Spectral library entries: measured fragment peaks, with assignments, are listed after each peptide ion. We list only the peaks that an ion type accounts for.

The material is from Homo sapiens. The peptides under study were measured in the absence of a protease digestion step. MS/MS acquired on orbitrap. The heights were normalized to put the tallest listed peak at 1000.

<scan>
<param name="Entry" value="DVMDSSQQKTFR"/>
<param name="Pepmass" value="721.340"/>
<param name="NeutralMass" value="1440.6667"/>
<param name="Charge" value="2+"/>
<mzs>101.0709 104.0535 120.0805 175.1193 187.1080 215.1028 247.0737 322.1863 334.1037 423.2352 461.1648 551.3284 663.8239 679.3881 712.3315 712.8243 807.4390 877.4465 894.4800 964.4857 981.5085 1078.5276 1079.5209 1096.5386 1227.5811 1441.6763</mzs>
<intensities>16 100 12 76 360 229 43 33 13 77 16 55 58 77 27 54 66 13 134 18 449 18 31 396 670 1000</intensities>
<ann>"Imm-Q" "Imm-M" "Imm-F" "y1" "a2" "b2" "int. MD" "y2" "int. MDS" "y3" "b4" "y4" "y11++" "y5" "p-H2O++" "p-NH3++" "y6" "y7-NH3" "y7" "y8-NH3" "y8" "y9-H2O" "y9-NH3" "y9" "y10" "p"</ann>
</scan>
Conf.: firm